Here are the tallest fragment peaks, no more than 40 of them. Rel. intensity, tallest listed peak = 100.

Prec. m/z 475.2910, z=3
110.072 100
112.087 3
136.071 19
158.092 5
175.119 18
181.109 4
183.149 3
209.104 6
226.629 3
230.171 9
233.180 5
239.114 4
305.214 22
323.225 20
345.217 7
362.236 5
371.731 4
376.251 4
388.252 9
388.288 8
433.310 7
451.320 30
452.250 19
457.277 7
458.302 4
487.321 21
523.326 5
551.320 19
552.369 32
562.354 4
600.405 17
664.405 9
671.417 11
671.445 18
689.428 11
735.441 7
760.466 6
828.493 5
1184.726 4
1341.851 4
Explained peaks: 451.32 = y1, 552.37 = y2, 689.43 = y3, 345.22 = y3 2+, 760.47 = y4, 452.25 = b1, 551.32 = b2, 664.41 = b3, 735.44 = b4, 433.31 = y1-H2O, 671.42 = y3-H2O, 371.73 = y4-H2O 2+, 487.32 = b2-CH4SO, 600.41 = b3-CH4SO, 671.45 = b4-CH4SO, 523.33 = a2, 181.11 = int(AH-CO), 209.10 = int(AH), 239.11 = int(HT), 110.07 = immonium H, 305.21 = whole tag
Candidates, best first:
#1 [TMTpro]-M[Oxidation]VIAHTK[TMTpro] (very high)
Theoretical neutral mass: 1422.8514 Da; Share of listed intensity explained: 72%; Backbone bonds with an ion: 6 of 6; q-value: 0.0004; Protein match: Beta-glucuronidase (GUSB, P08236); Position in protein: 465-471; Observed mass: 1422.851 Da; Order not shown by the fragments: none

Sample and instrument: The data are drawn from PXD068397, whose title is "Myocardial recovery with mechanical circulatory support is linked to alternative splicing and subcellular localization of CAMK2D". The sample derives from Homo sapiens. Cleavage enzyme: trypsin. Data acquired on Q Exactive HF-X. Where isotope peaks gave a fragment's charge, it was converted to its singly charged m/z.